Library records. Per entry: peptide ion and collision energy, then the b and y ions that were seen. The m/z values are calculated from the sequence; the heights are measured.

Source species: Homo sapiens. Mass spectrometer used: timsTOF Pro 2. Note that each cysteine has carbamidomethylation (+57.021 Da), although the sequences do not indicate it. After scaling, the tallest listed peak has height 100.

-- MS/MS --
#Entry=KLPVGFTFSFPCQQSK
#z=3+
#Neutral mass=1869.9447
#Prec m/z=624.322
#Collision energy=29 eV
n | Mass | height | Ion
--- | --- | --- | ---
1 | 372.226 | 26 | b7^2
2 | 374.176 | 17 | y6^2
3 | 438.307 | 7 | b4
4 | 445.760 | 25 | b8^2
5 | 447.711 | 31 | y7^2
6 | 489.276 | 23 | b9^2
7 | 490.262 | 36 | y4
8 | 495.329 | 30 | b5
9 | 642.397 | 22 | b6
10 | 650.293 | 15 | y5
11 | 743.445 | 15 | b7
12 | 747.345 | 100 | y6
13 | 815.390 | 7 | y14^2
14 | 819.411 | 13 | b14^2
15 | 890.513 | 16 | b8
16 | 894.414 | 12 | y7
17 | 977.545 | 17 | b9
18 | 981.446 | 28 | y8
19 | 1124.614 | 7 | b10
20 | 1128.514 | 6 | y9

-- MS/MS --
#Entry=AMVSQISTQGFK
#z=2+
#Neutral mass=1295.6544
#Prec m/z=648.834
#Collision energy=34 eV
n | Mass | height | Ion
--- | --- | --- | ---
1 | 294.181 | 35 | y2
2 | 389.185 | 100 | b4
3 | 580.309 | 69 | y5
4 | 780.425 | 54 | y7
5 | 908.484 | 52 | y8
6 | 995.516 | 43 | y9
7 | 1003.488 | 15 | b10

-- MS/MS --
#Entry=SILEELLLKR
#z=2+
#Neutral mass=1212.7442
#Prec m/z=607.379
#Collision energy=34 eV
n | Mass | height | Ion
--- | --- | --- | ---
1 | 201.123 | 12 | b2
2 | 303.214 | 32 | y2
3 | 314.207 | 33 | b3
4 | 416.298 | 35 | y3
5 | 443.250 | 29 | b4
6 | 529.382 | 54 | y4
7 | 572.293 | 35 | b5
8 | 642.466 | 100 | y5
9 | 685.377 | 42 | b6
10 | 771.509 | 77 | y6
11 | 798.461 | 34 | b7
12 | 900.551 | 100 | y7
13 | 1013.635 | 33 | y8

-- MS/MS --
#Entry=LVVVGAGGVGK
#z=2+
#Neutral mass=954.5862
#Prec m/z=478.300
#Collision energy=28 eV
n | Mass | height | Ion
--- | --- | --- | ---
1 | 204.134 | 9 | y2
2 | 213.160 | 25 | b2
3 | 303.203 | 34 | y3
4 | 312.228 | 7 | b3
5 | 360.224 | 13 | y4
6 | 417.246 | 12 | y5
7 | 488.283 | 19 | y6
8 | 545.304 | 100 | y7
9 | 644.373 | 76 | y8
10 | 743.441 | 62 | y9
11 | 842.509 | 20 | y10

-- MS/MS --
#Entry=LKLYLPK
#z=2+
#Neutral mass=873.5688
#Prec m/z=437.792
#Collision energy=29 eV
n | Mass | height | Ion
--- | --- | --- | ---
1 | 244.166 | 100 | y2
2 | 355.270 | 83 | b3
3 | 357.250 | 14 | y3
4 | 518.334 | 27 | b4
5 | 520.313 | 71 | y4
6 | 631.418 | 45 | b5
7 | 633.397 | 88 | y5
8 | 761.492 | 14 | y6

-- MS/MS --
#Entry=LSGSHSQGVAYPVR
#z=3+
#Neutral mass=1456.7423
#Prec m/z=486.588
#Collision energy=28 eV
n | Mass | height | Ion
--- | --- | --- | ---
1 | 274.187 | 32 | y2
2 | 371.240 | 39 | y3
3 | 427.212 | 20 | b9^2
4 | 482.236 | 11 | b5
5 | 534.303 | 31 | y4
6 | 557.294 | 18 | y10^2
7 | 605.341 | 100 | y5
8 | 629.320 | 18 | y12^2
9 | 672.836 | 31 | y13^2
10 | 704.409 | 23 | y6
11 | 754.348 | 4 | b8
12 | 761.430 | 10 | y7
13 | 853.416 | 5 | b9
14 | 889.489 | 28 | y8
15 | 976.521 | 51 | y9
16 | 1200.612 | 16 | y11